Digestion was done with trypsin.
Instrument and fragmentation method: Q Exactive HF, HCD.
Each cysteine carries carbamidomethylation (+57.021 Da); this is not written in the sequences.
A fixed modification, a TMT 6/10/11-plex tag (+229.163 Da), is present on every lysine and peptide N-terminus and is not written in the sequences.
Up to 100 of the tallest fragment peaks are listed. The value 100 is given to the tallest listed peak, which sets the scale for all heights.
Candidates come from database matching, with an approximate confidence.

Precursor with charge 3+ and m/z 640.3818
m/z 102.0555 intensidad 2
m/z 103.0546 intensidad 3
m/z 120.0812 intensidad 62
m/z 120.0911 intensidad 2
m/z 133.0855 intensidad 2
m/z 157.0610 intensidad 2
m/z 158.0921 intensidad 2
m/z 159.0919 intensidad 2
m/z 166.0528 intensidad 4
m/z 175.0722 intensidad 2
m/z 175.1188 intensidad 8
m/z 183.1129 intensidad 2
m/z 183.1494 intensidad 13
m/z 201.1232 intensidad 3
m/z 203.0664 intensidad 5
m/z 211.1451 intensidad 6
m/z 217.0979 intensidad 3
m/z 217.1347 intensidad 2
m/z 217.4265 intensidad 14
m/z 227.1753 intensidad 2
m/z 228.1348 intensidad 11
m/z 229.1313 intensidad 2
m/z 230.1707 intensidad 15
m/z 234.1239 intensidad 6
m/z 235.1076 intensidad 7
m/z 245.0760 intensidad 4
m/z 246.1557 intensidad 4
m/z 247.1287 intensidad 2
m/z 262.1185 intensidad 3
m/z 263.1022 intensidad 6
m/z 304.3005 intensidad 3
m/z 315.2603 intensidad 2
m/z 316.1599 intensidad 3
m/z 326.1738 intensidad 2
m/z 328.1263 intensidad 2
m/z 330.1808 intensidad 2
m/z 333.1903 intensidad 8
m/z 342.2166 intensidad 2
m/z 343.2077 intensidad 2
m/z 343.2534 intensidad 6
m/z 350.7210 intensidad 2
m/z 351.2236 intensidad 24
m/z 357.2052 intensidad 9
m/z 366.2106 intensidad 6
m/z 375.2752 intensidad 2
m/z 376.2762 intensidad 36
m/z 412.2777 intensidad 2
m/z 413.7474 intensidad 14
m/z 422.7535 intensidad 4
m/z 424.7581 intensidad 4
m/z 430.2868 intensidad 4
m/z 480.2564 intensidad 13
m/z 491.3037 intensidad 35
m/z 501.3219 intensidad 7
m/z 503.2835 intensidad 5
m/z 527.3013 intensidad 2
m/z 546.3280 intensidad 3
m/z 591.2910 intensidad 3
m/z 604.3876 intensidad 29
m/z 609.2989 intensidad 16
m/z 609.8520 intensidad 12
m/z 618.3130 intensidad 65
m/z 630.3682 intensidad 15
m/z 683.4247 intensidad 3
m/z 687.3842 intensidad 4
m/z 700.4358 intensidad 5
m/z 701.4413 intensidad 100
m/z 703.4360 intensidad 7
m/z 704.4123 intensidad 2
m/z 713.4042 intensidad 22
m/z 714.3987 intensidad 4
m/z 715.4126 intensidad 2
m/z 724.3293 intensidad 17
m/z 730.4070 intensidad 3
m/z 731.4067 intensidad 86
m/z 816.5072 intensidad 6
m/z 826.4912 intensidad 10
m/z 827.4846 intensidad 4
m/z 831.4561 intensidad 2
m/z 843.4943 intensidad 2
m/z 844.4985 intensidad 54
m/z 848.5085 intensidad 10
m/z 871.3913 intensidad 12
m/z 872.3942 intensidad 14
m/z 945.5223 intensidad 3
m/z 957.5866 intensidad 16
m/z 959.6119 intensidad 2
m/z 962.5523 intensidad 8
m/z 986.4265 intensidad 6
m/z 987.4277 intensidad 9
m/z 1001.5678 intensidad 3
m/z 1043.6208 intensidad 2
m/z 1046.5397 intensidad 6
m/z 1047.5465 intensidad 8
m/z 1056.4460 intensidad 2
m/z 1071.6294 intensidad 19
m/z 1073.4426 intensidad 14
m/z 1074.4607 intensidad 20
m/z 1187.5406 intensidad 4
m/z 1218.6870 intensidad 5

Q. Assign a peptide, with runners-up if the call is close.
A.
  SLAETLLNFPLDK (confidence 98%)

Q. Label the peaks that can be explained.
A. 102.0555 imm E | 120.0812 imm F | 183.1494 int PL-CO | 211.1451 int PL | 227.1753 int LL | 228.1348 int LN | 230.1707 intact tag | 234.1239 int NF-CO | 246.1557 y2 2+ | 262.1185 int NF | 326.1738 int PLD | 342.2166 y4-H2O 2+ | 351.2236 y4 2+ | 376.2762 y1 | 412.2777 b2-H2O | 424.7581 y5 2+ | 430.2868 b2 | 491.3037 y2 | 501.3219 b3 | 604.3876 y3 | 630.3682 b4 | 683.4247 y4-H2O | 701.4413 y4 | 713.4042 b5-H2O | 816.5072 a6 | 826.4912 b6-H2O | 844.4985 b6 | 848.5085 y5 | 945.5223 y6-NH3 | 957.5866 b7 | 962.5523 y6 | 1071.6294 b8 | 1218.6870 b9
Probably co-isolated: ICDLLSDFDEFSAR [z=3] - 175.1188 y1 | 333.1903 y3 | 480.2564 y4 | 503.2835 b2 | 609.2989 y5 | 618.3130 b3 | 724.3293 y6 | 871.3913 y7 | 986.4265 y8 | 1046.5397 b7